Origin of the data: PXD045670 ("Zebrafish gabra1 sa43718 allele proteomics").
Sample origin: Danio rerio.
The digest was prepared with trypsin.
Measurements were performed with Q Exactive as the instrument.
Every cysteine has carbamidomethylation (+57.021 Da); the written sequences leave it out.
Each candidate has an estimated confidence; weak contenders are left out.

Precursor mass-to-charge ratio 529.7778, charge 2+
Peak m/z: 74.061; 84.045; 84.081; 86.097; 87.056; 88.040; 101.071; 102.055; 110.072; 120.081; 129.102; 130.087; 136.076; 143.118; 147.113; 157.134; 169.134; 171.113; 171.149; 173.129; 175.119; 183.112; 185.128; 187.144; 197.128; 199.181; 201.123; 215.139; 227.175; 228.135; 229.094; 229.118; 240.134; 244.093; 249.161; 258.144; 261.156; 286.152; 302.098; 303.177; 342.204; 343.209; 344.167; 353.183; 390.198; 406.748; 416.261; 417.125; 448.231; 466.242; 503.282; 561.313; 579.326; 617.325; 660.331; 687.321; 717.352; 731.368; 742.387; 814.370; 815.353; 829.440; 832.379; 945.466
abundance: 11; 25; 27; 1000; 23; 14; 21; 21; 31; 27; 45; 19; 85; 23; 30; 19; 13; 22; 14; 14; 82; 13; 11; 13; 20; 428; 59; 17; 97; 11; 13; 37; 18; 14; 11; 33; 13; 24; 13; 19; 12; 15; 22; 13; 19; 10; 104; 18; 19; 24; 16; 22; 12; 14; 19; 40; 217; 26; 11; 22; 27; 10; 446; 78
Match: LLDGEDIQR [very strong]
Modified residues: none
Chemical formula: C44H75N13O17
Calculated monoisotopic mass: 1057.5404 Da
Precursor error: +0.6 ppm
Intensity explained: 76%
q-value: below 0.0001
Labelled peaks:
86.097  immonium L/I
832.379  y7
199.181  a2
717.352  y6
416.261  y3
227.175  b2
175.119  y1
945.466  y8
201.123  internal LD-CO
229.118  internal LD
815.353  y7-NH3
84.045  immonium E-H2O
286.152  y2-NH3
814.370  y7-H2O
102.055  immonium E
101.071  immonium Q
303.177  y2
660.331  y5
417.125  internal DGED
88.040  immonium D
302.098  internal DGE
342.204  b3